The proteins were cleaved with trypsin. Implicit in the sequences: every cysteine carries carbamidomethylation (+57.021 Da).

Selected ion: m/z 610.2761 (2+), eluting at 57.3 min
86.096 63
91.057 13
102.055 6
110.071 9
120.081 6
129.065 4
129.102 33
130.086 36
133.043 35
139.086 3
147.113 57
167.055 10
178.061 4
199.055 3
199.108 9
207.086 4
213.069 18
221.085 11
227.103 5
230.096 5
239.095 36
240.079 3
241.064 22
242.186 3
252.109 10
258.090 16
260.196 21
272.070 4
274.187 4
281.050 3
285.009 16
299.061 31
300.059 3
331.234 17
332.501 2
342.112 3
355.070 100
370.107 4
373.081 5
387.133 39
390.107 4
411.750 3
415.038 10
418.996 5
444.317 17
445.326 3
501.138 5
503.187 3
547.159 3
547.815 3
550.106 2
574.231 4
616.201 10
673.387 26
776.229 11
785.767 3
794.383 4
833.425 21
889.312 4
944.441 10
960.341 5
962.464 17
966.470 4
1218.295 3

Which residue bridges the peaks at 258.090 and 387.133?
Spacing 129.043 -> glutamate (E), residue mass 129.043.

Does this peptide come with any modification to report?
No reportable modification.

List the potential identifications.
CPECGGDIALK - 0.99

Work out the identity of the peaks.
[(86.096, "Imm-L/I"), (102.055, "Imm-E"), (129.102, "y1-18"), (130.086, "y1-17"), (133.043, "a1"), (147.113, "y1"), (199.108, "int PE-28"), (227.103, "int PE"), (230.096, "a2"), (240.079, "b2-18"), (242.186, "y2-18"), (258.090, "b2"), (260.196, "y2"), (331.234, "y3"), (387.133, "b3"), (390.107, "int CGGD"), (444.317, "y4"), (547.159, "b4"), (616.201, "int PECGGD"), (673.387, "y7"), (776.229, "b7"), (833.425, "y8"), (889.312, "b8"), (944.441, "y9-18"), (962.464, "y9")]

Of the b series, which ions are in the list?
b2, b3, b4, b7 and b8.

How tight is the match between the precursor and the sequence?
The expected m/z is 610.2759, making the error +0.3 ppm.